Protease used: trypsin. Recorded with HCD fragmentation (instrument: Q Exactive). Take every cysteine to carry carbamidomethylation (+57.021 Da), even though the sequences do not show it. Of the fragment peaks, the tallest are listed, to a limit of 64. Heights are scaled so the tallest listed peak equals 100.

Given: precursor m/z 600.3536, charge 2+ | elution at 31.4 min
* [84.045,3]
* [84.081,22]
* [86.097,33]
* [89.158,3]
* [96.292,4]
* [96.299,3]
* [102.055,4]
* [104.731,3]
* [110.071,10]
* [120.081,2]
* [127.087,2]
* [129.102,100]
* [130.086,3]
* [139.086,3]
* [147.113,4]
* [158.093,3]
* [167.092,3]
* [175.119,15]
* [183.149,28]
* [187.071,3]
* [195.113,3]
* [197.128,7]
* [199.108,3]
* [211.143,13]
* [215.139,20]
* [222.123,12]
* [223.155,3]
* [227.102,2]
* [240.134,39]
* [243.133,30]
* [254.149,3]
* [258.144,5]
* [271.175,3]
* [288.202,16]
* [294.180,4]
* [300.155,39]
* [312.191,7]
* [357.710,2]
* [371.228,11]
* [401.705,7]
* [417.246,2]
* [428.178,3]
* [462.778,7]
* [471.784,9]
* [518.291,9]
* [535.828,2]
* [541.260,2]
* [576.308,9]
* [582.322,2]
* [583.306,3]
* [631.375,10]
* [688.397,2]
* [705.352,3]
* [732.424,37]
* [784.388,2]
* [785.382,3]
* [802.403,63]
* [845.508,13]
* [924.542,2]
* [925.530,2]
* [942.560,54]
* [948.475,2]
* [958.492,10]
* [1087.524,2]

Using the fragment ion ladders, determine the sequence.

Neutral mass 1198.693 Da (precursor m/z 600.3536, 2+).

y-ion series, C-terminus onward, starting at 19.018 (water plus a proton):
y1 175.119: +156.101 = R
y2 288.202: +113.083 = L/I
y3 417.246: +129.044 = E
y4 518.291: +101.045 = T
y5 631.375: +113.084 = L/I
y6 732.424: +101.049 = T
y7 845.508: +113.084 = L/I
y8 942.560: +97.052 = P
Difference between MH+ and the last y ion: 257.14 = possibly E + K, or R + T

These steps get as far as [257.14 Da]PLTLTELR, leaving the gaps open. L = Leu or Ile.

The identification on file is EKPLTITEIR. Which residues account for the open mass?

257.14: EK, 257.138 by calculation
The peptide's calculated mass is 1198.692 Da.

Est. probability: 99%
Ions assigned:
- Imm-E-H2O, 84.045
- Imm-K-NH3, 84.081
- Imm-L/I, 86.097
- a(1), 102.055
- y(1)-NH3, 158.093
- y(1), 175.119
- b(2)-H2O, 240.134
- b(2), 258.144
- y(2)-NH3, 271.175
- y(2), 288.202
- internal-PLT-H2O, 294.180
- internal-PLT, 312.191
- y(6)-H2O(2+), 357.710
- y(3), 417.246
- y(8)-H2O(2+), 462.778
- y(8)(2+), 471.784
- y(4), 518.291
- y(9)(2+), 535.828
- y(5), 631.375
- y(6), 732.424
- y(7), 845.508
- y(8)-H2O, 924.542
- y(8)-NH3, 925.530
- y(8), 942.560
Looks chimeric with: IEGVPESNISR, 2+, precursor 600.81. Ions: b(2) 243.133, b(3) 300.155, y(5) 576.308, y(6) 705.352, y(7) 802.403, y(9) 958.492